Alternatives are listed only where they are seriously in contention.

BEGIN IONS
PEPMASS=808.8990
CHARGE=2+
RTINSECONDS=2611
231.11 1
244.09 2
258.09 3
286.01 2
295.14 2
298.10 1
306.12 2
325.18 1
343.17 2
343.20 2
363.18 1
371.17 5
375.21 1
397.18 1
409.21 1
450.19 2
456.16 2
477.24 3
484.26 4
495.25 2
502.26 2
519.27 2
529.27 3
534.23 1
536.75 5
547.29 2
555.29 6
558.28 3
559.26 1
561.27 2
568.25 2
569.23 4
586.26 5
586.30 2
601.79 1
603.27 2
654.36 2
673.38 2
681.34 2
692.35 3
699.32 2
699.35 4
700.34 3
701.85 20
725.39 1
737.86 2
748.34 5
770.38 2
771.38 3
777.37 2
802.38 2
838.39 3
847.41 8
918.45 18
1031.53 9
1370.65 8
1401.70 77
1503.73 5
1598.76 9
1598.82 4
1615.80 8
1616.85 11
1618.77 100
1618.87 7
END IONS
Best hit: (+57.02)-GTPC(+57.02)LIAVEQDATGK, 35%
Peaks accounted for:
295.14,b3-H2O
555.29,int PC(+57.02)LIA
568.25,b5-H2O
586.26,b5
681.34,b6-H2O
692.35,y13-H2O²⁺
699.35,b6
748.34,y7
770.38,b7
847.41,y8
918.45,y9
1031.53,y10
1401.70,y13

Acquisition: Enzymatic digestion was performed using trypsin.